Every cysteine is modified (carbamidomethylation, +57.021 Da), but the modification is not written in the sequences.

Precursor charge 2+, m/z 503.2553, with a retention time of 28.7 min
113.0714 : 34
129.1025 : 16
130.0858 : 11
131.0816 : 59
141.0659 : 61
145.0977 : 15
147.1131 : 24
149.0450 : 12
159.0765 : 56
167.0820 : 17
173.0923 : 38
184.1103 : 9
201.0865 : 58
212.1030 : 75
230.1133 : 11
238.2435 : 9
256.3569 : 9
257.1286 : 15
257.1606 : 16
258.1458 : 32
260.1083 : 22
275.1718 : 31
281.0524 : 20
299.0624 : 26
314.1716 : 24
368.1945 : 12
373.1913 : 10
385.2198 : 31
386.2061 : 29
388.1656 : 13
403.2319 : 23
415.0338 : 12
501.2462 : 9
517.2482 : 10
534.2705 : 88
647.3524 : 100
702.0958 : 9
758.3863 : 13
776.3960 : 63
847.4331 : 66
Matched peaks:
y1+ 147.1131
y2+ 275.1718
y3+ 403.2319
y4+ 534.2705
y5+ 647.3524
y6+ 776.3960
y7+ 847.4331
b2+ 159.0765
b3+ 230.1133
y1-H2O+ 129.1025
y1-NH3+ 130.0858
y2-H2O+ 257.1606
y2-NH3+ 258.1458
y3-H2O+ 385.2198
y3-NH3+ 386.2061
y4-NH3+ 517.2482
y6-H2O+ 758.3863
b2-H2O+ 141.0659
b3-H2O+ 212.1030
a2+ 131.0816
int(TA-CO) 145.0977
int(TA) 173.0923
int(AE) 201.0865
int(MQ) 260.1083
int(AEL) 314.1716
int(LMQ) 373.1913
int(MQQ) 388.1656
int(LMQQ) 501.2462
Putative peptide: GTAELMQQK
Posterior probability: 0.99
Other candidates: none
Mods: none
Chemical formula: C41H72N12O15S
Cleavages seen: 7 of 8
Source protein: Betaine--homocysteine S-methyltransferase 1 (BHMT, Q93088)
Species: Homo sapiens
Measured neutral mass: 1004.496 Da

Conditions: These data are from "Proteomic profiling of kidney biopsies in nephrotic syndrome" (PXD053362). The sample originates from Homo sapiens. Conditions of this sample: material: laser-microdissected kidney biopsy tissue (FFPE); clinical group: idiopathic nephrotic syndrome. The digesting enzyme was trypsin. Spectra were recorded on Orbitrap Exploris 480 using HCD fragmentation.